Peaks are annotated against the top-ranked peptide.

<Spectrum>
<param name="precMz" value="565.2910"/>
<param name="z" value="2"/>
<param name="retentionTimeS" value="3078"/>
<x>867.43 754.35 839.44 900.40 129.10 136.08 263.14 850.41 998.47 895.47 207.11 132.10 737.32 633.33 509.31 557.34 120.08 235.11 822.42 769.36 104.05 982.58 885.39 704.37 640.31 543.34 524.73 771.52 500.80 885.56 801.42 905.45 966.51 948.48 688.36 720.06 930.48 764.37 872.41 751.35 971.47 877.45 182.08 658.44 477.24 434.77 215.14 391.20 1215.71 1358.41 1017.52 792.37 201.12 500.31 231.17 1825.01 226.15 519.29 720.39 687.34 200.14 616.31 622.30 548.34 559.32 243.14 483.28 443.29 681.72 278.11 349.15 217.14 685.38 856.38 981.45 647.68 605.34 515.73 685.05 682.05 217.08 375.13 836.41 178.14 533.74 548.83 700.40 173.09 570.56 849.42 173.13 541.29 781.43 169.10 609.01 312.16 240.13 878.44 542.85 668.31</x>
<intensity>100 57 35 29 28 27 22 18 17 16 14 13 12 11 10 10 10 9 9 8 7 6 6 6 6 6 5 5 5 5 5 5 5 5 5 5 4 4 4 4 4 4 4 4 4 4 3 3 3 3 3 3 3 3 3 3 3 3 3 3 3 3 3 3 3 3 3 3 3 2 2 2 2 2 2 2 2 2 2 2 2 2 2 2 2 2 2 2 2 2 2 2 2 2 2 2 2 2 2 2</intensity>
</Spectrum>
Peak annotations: b7 867.43, b6 754.35, a7 839.44, immonium Y 136.08, y2 263.14, b7-NH3 850.41, b8 998.47, y7 895.47, a2 207.11, y1 132.10, b6-NH3 737.32, b2 235.11, immonium M 104.05, b5 640.31, y8 966.51, b4 477.24, int YNI 391.20, int KYNI 519.29, b5-H2O 622.30, int NK 243.14, int YN 278.11, b3 349.15, b8-NH3 981.45, b7-H2O 849.42, y6 781.43, y7-NH3 878.44
Peptide: YANKYNIML - 99%
Molecular formula: C52H80N12O14S | Error: +3.3 ppm | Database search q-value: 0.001 | Observed mass: 1128.567 Da

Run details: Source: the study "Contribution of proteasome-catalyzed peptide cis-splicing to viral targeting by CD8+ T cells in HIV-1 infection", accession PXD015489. The sample was sourced from Homo sapiens. Experimental condition: strain: C8166; material: T cell line cells; treatment: uninfected; extract: HLA class I-bound peptides (W6/32 immunoprecipitation). Protease treatment was omitted before the peptides were measured. Analysis was carried out on Orbitrap Fusion Lumos.